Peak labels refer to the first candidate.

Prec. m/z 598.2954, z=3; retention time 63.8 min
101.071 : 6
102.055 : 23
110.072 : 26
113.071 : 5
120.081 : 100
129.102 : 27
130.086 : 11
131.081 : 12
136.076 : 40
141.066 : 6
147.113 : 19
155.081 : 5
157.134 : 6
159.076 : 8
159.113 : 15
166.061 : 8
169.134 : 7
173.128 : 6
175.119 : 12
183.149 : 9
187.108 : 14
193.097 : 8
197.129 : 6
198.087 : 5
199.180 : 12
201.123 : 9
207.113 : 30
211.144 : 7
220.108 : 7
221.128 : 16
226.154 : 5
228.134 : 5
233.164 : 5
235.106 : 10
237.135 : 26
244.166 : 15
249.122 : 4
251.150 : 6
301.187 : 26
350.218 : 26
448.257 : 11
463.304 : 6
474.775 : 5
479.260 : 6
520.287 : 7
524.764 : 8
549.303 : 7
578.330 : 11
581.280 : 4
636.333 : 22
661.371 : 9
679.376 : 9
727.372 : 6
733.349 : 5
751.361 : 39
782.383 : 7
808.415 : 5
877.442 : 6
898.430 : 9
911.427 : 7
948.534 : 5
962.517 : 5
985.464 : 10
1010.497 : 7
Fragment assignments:
- imm E, 102.055
- imm H, 110.072
- imm F, 120.081
- y1-H2O, 129.102
- y1-NH3, 130.086
- y1, 147.113
- internal GP, 155.081
- internal SF-CO, 207.113
- internal TF-CO, 221.128
- y2-H2O, 226.154
- internal SF, 235.106
- b2, 237.135
- y2, 244.166
- internal TF, 249.122
- internal HL, 251.150
- y3, 301.187
- b3, 350.218
- y4, 448.257
- b4, 463.304
- internal HLLD, 479.260
- y5, 549.303
- b5, 578.330
- y6, 636.333
- b6-H2O, 661.371
- b6, 679.376
- y7-H2O, 733.349
- y7, 751.361
- b7, 808.415
- b8-H2O, 877.442
- y8, 898.430
- y9, 985.464
Shortlist:
1) VHLLDTESFDSTFGPK 0.99
Calculated monoisotopic mass: 1791.8679 Da
Intensity explained: 66%
Cleavages seen: 14 of 15
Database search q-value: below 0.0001
Source protein: Nucleolar GTP-binding protein 2 (Ns2, Q7JXU4)
Location: 137-152
Measured neutral mass: 1791.864 Da

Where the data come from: The sample comes from Drosophila melanogaster. Peptides were generated by digestion with trypsin. Mass spectrometer: Q Exactive. Fragmentation method: HCD.